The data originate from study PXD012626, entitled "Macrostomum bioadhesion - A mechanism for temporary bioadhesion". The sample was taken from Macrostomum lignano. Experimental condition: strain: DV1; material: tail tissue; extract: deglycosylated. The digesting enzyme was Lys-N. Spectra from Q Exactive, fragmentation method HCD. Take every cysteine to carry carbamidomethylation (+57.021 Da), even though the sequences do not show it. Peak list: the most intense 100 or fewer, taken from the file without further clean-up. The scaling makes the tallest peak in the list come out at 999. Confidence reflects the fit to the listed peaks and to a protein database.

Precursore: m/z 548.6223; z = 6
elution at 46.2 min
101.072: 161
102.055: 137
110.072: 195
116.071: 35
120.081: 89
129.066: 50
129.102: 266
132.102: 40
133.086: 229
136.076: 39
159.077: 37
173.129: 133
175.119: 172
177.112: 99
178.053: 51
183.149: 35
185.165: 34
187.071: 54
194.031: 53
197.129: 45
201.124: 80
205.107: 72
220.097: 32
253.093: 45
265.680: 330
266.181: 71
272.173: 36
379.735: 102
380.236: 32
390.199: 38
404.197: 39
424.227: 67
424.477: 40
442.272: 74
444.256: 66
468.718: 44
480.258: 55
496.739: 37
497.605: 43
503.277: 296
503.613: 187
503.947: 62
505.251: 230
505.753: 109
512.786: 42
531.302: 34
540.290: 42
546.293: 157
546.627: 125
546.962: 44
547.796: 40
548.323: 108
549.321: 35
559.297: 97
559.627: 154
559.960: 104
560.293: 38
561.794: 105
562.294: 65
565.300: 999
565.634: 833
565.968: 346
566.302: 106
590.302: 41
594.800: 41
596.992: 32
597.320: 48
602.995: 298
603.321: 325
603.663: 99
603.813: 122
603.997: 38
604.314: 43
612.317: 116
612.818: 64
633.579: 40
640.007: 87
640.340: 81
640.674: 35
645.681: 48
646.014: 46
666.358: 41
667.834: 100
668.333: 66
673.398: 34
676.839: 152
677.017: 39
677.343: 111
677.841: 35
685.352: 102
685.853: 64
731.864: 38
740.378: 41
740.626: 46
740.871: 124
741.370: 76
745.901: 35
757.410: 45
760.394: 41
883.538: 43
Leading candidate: KSLADEIHDLTEQLGEGGRNVHEIDKARR - 0.99
Chemical formula: C137H228N46O48 | Theoretical neutral mass: 3285.6814 Da | Bonds covered: 14 of 28 | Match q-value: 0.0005 | Specificity: one end was not made by the enzyme | Residues the ladder does not order: K1-I7, H8-D9, G17-V21, I24-D25, K26-R28
Identified fragments: 101.072: imm. Q | 102.055: imm. E | 110.072: imm. H | 159.077: int AD-CO | 173.129: int SL-CO | 175.119: y1 | 187.071: int AD | 201.124: int SL | 253.093: int HD | 265.680: y4 2+ | 266.181: y4 2+ M+1 | 379.735: y6 2+ | 380.236: y6 2+ M+1 | 444.256: y7 2+ | 496.739: b9-NH3 2+ | 503.277: y13 3+ | 503.613: y13 3+ M+1 | 503.947: y13 3+ M+2 | 505.251: b9 2+ | 505.753: b9 2+ M+1 | 512.786: y8 2+ | 546.293: y14 3+ | 546.627: y14 3+ M+1 | 546.962: y14 3+ M+2 | 561.794: b10 2+ | 562.294: b10 2+ M+1 | 565.300: y15 3+ | 565.634: y15 3+ M+1 | 565.968: y15 3+ M+2 | 566.302: y15 3+ M+3 | 602.995: y16 3+ | 612.317: b11 2+ | 612.818: b11 2+ M+1 | 645.681: y17 3+ | 646.014: y17 3+ M+1 | 667.834: b12-H2O 2+ | 668.333: b12-H2O 2+ M+1 | 676.839: b12 2+ | 677.343: b12 2+ M+1 | 677.841: b12 2+ M+2 | 731.864: b13-H2O 2+ | 740.378: b7-NH3 | 740.871: b13 2+ | 741.370: b13 2+ M+1 | 745.901: y13-NH3 2+ | 757.410: b7